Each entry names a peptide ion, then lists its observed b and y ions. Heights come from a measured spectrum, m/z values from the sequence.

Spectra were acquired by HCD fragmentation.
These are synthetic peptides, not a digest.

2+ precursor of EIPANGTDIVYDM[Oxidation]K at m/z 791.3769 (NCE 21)
243.134 2 b2
294.148 2 y2
409.175 2 y3
572.238 3 y4
670.314 100 y12^2
671.307 2 y5
899.418 1 y7
1057.487 2 y9
1171.530 2 y10
1339.620 6 y12

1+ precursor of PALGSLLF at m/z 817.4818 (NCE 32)
169.097 100 b2
279.170 18 y2
282.181 72 b3
339.203 62 b4
426.235 94 b5
539.319 96 b6
649.392 5 y6
652.403 40 b7

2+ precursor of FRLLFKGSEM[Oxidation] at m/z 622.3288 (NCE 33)
166.053 100 y1
295.096 15 y2
304.177 27 b2
382.128 12 y3
417.261 12 b3
431.769 12 b7^2
439.149 15 y4
475.285 27 b8^2
530.345 46 b4
539.806 58 b9^2
567.244 19 y5
677.413 73 b5
714.313 19 y6
805.508 88 b6
827.397 8 y7
862.530 27 b7
940.481 12 y8
949.562 15 b8
1078.604 31 b9

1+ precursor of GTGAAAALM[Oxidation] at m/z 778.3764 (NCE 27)
166.053 17 y1
279.137 26 y2
350.174 43 y3
358.172 14 b5
421.212 57 y4
429.209 30 b6
492.249 21 y5
500.246 86 b7
613.330 100 b8
620.307 14 y7

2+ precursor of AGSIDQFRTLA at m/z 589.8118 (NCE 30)
129.066 8 b2
203.139 5 y2
216.098 26 b3
304.187 2 y3
329.182 4 b4
438.222 2 b8^2
444.209 6 b5
460.288 18 y4
482.267 2 y8^2
488.746 6 b9^2
545.288 3 b10^2
572.267 2 b6
607.356 32 y5
735.415 32 y6
850.442 100 y7
875.437 7 b8
963.526 14 y8
976.485 10 b9
1050.558 6 y9
1107.579 3 y10

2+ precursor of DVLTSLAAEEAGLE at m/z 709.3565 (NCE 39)
148.060 82 y1
215.103 100 b2
261.145 28 y2
318.166 5 y3
328.187 32 b3
389.203 5 y4
429.234 13 b4
516.266 4 b5
629.350 5 b6
700.388 8 b7
771.425 4 b8
900.467 3 b9

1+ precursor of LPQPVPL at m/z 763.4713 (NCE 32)
211.144 11 b2
229.155 100 y2
328.223 3 y3
339.203 34 b3
425.276 17 y4
436.255 20 b4
535.324 81 b5
553.334 5 y5
650.387 8 y6